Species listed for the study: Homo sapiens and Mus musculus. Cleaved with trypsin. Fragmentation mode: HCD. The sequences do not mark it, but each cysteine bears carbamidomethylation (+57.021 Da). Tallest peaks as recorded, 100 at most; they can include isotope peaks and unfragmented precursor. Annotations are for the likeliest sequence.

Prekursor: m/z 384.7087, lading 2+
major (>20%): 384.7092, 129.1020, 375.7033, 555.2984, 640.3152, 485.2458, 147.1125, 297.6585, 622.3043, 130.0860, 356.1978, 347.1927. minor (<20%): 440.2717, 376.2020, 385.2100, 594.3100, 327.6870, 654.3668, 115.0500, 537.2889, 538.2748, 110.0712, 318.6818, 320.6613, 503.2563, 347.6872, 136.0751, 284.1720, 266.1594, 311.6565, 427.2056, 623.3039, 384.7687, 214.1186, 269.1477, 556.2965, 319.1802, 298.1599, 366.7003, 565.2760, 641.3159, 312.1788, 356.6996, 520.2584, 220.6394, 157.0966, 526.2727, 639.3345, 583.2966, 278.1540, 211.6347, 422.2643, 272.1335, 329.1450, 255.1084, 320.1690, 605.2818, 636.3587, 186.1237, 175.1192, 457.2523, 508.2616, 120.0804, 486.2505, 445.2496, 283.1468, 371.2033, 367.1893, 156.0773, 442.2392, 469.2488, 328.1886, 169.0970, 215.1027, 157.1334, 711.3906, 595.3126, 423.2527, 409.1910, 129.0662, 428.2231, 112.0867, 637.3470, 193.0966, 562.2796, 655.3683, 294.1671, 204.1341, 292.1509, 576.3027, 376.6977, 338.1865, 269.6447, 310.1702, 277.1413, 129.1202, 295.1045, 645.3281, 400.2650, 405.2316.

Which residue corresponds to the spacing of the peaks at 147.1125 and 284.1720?
The difference is 137.0595, which corresponds to histidine (H), residue mass 137.0589.

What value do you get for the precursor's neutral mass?
Mass (neutral) 767.403 Da, computed as (m/z − 1.00728) × 2.

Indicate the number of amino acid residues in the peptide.
The peptide has 7 residues.

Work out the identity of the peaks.
110.0712 Imm-H, 112.0867 Imm-R-17, 115.0500 b2, 129.1020 y1-18, 130.0860 y1-17, 147.1125 y1, 157.0966 int GV, 186.1237 a3, 214.1186 b3, 215.1027 int VD, 266.1594 y2-18, 269.1477 y4-18(2+), 272.1335 int DR, 278.1540 y4(2+), 284.1720 y2, 294.1671 int RH, 311.6565 b6(2+), 318.6818 y5-18(2+), 319.1802 y5-18(2+) isotope, 327.6870 y5(2+), 328.1886 y5(2+) isotope, 329.1450 b4, 347.1927 y6-18(2+), 347.6872 y6-17(2+), 356.1978 y6(2+), 356.6996 y6(2+) isotope, 371.2033 int VDR, 375.7033 precursor-18(2+), 376.2020 precursor-18(2+) isotope, 384.7092 precursor(2+), 385.2100 precursor(2+) isotope, 409.1910 int DRH, 422.2643 y3-18, 428.2231 int GVDR, 440.2717 y3, 457.2523 a5, 485.2458 b5, 486.2505 b5 isotope, 508.2616 int VDRH, 537.2889 y4-18, 538.2748 y4-17, 555.2984 y4, 556.2965 y4 isotope, 594.3100 a6, 595.3126 a6 isotope, 605.2818 b6-17, 622.3043 b6, 623.3039 b6 isotope, 636.3587 y5-18, 637.3470 y5-17, 654.3668 y5, 655.3683 y5 isotope, 711.3906 y6

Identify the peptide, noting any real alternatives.
GGVDRHK (prob. 99%)

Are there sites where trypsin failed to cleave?
Number missed: 1, directly after R5.

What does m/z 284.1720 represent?
The m/z 284.1720 peak is y2, meaning the last 2 residues (HK), charge 1+.

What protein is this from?
ADP/ATP translocase 1 (SLC25A4, P12235, Homo sapiens), residues 101 to 107 (shared; other genes: 1).